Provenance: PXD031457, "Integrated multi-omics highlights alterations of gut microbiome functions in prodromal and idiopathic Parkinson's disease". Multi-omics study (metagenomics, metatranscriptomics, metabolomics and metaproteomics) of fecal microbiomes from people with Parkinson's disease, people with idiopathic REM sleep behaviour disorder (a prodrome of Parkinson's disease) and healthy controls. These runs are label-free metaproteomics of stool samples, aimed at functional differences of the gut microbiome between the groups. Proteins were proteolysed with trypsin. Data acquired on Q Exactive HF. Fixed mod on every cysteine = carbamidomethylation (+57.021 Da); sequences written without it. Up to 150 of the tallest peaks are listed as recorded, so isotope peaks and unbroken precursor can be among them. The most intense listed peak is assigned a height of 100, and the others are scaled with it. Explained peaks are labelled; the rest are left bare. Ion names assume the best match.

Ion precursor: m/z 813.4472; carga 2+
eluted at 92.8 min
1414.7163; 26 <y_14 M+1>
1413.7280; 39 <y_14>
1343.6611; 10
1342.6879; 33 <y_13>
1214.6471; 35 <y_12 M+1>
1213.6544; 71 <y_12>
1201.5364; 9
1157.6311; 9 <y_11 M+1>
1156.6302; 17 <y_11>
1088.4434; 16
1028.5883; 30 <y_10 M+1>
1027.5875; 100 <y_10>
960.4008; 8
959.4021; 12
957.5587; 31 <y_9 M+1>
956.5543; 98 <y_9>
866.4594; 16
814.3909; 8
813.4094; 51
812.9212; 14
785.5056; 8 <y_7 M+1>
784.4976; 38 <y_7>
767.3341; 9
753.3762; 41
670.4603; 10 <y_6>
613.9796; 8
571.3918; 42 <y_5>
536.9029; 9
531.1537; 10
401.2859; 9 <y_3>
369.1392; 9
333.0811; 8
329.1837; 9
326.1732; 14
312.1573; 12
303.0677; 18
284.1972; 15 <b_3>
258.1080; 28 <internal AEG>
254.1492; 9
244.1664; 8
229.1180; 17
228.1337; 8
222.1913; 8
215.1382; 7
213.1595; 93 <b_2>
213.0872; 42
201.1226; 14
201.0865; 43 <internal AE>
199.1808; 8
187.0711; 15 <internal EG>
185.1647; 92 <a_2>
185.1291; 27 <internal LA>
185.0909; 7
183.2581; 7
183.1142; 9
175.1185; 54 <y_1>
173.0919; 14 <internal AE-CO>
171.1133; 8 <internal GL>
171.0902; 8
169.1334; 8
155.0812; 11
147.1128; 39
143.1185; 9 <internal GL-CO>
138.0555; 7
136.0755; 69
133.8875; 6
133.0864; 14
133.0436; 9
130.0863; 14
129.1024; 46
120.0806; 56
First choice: VLAEGEAGDNVGLLLR - very high, 99%
Mods: none; Elemental formula: C70H120N20O24; Precursor mass error: +0.9 ppm; Intensity explained: 58%; Bond coverage: 11 of 15; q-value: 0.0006; Residues whose order the peaks leave open: V1-L2, G8-D9, G12-L13